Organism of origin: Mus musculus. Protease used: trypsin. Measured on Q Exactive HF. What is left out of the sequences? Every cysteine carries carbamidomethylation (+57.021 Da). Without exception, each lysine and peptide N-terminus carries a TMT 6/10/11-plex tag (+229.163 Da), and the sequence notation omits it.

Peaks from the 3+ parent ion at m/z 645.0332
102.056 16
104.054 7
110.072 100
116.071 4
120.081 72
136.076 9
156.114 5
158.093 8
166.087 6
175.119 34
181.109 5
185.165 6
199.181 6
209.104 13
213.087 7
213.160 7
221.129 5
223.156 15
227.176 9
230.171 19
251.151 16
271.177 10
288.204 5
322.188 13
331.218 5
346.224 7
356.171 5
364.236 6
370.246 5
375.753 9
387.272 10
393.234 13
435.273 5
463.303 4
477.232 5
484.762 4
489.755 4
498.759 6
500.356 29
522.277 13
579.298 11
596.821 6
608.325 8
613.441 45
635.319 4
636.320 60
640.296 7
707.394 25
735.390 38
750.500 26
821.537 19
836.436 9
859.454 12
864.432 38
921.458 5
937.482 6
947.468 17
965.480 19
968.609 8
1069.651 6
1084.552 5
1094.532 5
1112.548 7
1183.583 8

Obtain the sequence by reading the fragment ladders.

Precursor neutral mass is 1932.078 Da (m/z 645.0332, charge state 3+).

From the C-terminus, the y series, with water plus one proton (19.018) as its origin:
y1 175.119: +156.101 = R
y2 288.204: +113.085 = L/I
y3 387.272: +99.068 = V
y4 500.356: +113.084 = L/I
y5 613.441: +113.085 = L/I
y6 750.500: +137.059 = H
y7 821.537: +71.037 = A
y8 968.609: +147.072 = F
y9 1069.651: +101.042 = T
The whole peptide (MH+) lies 863.43 above the last y ion, matching a gap, left open

b series, read from the N-terminus, beginning at a proton (1.007):
b1 393.234: +392.227 = Y with the terminal +229.16
b2 522.277: +129.043 = E
b3 579.298: +57.021 = G
b4 636.320: +57.022 = G
b5 735.390: +99.070 = V
b6 864.432: +129.042 = E
b7 965.480: +101.048 = T
b8 1112.548: +147.068 = F
b9 1183.583: +71.035 = A

The sequence assigned to this spectrum is YEGGVETFAHLIVLR, and its computed mass is 1932.067 Da. Caveat: nothing in these steps tells L from I.

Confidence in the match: almost certain
Explained peaks: 175.119 is y1, 288.204 is y2, 387.272 is y3, 500.356 is y4, 613.441 is y5, 750.500 is y6, 375.753 is y6++, 821.537 is y7, 968.609 is y8, 1069.651 is y9, 393.234 is b1, 522.277 is b2, 579.298 is b3, 636.320 is b4, 735.390 is b5, 864.432 is b6, 965.480 is b7, 1112.548 is b8, 1183.583 is b9, 158.093 is y1-NH3, 271.177 is y2-NH3, 370.246 is y3-NH3, 947.468 is b7-H2O, 1094.532 is b8-H2O, 608.325 is a4, 707.394 is a5, 836.436 is a6, 937.482 is a7, 1084.552 is a8, 181.109 is internal AH-CO, 185.165 is internal IV-CO, 199.181 is internal LI-CO, 209.104 is internal AH, 213.160 is internal IV, 223.156 is internal HL-CO, 227.176 is internal LI, 251.151 is internal HL, 322.188 is internal AHL, 356.171 is internal FAH, 364.236 is internal HLI, 435.273 is internal AHLI, 463.303 is internal HLIV, 477.232 is internal VETF, 102.056 is immonium E, 110.072 is immonium H, 120.081 is immonium F, 136.076 is immonium Y, 230.171 is intact tag